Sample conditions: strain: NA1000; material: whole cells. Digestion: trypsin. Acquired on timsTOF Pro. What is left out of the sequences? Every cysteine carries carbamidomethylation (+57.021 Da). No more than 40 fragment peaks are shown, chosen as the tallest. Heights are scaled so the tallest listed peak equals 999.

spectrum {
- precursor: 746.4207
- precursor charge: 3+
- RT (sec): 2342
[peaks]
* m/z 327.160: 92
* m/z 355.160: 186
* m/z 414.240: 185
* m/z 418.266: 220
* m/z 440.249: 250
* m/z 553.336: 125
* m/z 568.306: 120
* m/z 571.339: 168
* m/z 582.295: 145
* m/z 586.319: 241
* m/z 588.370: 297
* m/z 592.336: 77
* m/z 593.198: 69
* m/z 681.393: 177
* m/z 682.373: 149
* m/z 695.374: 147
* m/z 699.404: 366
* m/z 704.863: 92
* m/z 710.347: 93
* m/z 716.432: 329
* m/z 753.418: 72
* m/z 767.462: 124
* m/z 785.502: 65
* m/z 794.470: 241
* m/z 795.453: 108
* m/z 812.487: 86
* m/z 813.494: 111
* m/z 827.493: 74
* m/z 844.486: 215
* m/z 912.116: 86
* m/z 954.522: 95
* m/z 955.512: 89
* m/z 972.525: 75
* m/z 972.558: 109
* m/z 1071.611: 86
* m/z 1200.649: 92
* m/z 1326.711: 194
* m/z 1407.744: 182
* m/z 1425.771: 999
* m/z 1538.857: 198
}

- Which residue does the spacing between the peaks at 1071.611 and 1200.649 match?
  The gap amounts to 129.038; the matching residue is glutamate (E) at residue mass 129.043.

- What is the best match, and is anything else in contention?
  LQTATALLPQEVQQQGLTVAK 0.99

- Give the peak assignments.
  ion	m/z
int(PQE)	355.160
b4	414.240
y4	418.266
b6-H2O	568.306
y6-NH3	571.339
b6	586.319
y6	588.370
b7-H2O	681.393
b7-NH3	682.373
b7	699.404
int(PQEVQQ)	710.347
y7	716.432
b8-H2O	794.470
b8-NH3	795.453
b8	812.487
y8	844.486
y9-NH3	955.512
y9	972.558
y10	1071.611
y11	1200.649
y13-H2O	1407.744
y13	1425.771
y14	1538.857